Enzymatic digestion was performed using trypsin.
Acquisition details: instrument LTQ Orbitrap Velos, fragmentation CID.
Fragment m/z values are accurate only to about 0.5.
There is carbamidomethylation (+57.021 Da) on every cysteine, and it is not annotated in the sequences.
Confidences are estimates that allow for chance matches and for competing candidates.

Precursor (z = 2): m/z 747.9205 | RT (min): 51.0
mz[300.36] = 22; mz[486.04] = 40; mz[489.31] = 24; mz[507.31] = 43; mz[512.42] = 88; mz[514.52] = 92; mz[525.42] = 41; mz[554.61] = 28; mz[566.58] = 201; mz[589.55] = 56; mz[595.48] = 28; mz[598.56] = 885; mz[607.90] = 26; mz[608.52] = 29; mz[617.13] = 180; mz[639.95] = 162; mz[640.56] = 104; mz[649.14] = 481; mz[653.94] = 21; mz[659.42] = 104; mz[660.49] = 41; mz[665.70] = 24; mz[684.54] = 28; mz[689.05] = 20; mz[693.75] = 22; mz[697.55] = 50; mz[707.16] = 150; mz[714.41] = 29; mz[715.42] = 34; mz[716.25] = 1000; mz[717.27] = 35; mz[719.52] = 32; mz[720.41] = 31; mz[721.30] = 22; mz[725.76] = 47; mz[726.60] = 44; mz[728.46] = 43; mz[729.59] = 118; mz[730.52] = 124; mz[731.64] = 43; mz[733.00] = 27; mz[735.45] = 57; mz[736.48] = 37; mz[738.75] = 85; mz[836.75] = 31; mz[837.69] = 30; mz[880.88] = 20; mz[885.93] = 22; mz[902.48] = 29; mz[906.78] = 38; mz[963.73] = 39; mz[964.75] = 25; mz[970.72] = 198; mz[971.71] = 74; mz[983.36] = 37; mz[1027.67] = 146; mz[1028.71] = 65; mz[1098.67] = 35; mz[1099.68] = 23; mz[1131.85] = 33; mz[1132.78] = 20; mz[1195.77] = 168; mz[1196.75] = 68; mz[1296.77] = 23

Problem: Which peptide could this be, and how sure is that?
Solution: TPTPAGPTIM[Oxidation]PLIR[Methyl] (98%)

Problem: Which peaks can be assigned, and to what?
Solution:
* 300.36 = b3
* 486.04 = y8²⁺
* 507.31 = b6-H2O
* 512.42 = y4
* 514.52 = y9²⁺
* 525.42 = b6
* 598.56 = y11²⁺
* 639.95 = y12-H2O²⁺
* 649.14 = y12²⁺
* 659.42 = y5
* 660.49 = y5+i
* 697.55 = y13²⁺
* 738.75 = p-H2O²⁺
* 970.72 = y8
* 971.71 = y8+i
* 1027.67 = y9
* 1028.71 = y9+i
* 1098.67 = y10
* 1099.68 = y10+i
* 1195.77 = y11
* 1196.75 = y11+i
* 1296.77 = y12